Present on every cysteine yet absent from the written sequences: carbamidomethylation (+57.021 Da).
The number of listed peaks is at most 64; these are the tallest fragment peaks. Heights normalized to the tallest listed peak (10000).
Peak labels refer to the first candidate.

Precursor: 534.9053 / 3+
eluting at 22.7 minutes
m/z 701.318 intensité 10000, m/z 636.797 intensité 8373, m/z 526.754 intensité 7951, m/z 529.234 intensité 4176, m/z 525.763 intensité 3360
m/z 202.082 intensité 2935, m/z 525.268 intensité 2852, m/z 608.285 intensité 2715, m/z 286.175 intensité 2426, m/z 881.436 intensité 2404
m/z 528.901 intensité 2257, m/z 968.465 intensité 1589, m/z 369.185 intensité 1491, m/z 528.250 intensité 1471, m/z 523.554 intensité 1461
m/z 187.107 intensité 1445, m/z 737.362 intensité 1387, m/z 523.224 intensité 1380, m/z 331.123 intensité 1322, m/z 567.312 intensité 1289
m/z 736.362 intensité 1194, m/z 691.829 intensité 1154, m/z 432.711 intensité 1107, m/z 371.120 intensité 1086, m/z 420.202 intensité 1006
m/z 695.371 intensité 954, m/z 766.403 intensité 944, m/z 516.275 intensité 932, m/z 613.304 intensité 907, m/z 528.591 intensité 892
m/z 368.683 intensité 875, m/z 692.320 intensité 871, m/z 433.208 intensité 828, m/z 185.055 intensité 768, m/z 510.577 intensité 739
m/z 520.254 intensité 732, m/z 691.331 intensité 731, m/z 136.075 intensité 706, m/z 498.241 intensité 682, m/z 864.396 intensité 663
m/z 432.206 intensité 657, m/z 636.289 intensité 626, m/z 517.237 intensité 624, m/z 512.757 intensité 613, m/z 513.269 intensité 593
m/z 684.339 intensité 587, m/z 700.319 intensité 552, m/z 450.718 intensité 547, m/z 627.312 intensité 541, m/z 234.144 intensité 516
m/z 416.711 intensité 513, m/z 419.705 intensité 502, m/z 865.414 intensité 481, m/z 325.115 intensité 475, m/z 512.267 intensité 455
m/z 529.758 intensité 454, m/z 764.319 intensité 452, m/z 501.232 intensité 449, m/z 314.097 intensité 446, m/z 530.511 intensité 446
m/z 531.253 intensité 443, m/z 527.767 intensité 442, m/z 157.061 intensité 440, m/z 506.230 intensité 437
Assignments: immonium Y = 136.075 | b2-NH3 = 185.055 | b2 = 202.082 | b3-NH3 = 314.097 | b3 = 331.123 | b4-NH3 = 371.120 | y6++ = 416.711 | y7++ = 498.241 | y8++ = 526.754 | precursor-H2O+++ = 528.901 | precursor-NH3+++ = 529.234 | y9++ = 608.285 | y10++ = 636.797 | y11-H2O++ = 692.320 | y11++ = 701.318
Suggested sequence: SNEGYGYSNRNWR
Reliability: very high, 99%
Mods: none
Chemical formula: C68H95N23O23
Calculated mass: 1601.6971 Da
Error: -1.9 ppm
Intensity explained: 49%
Measured neutral mass: 1601.694 Da
Stretches of unproven order: S1-N2, S8-R13

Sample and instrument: Recorded for this sample: run type: standard. Note that fragmentation was by HCD. Material: synthetic peptides.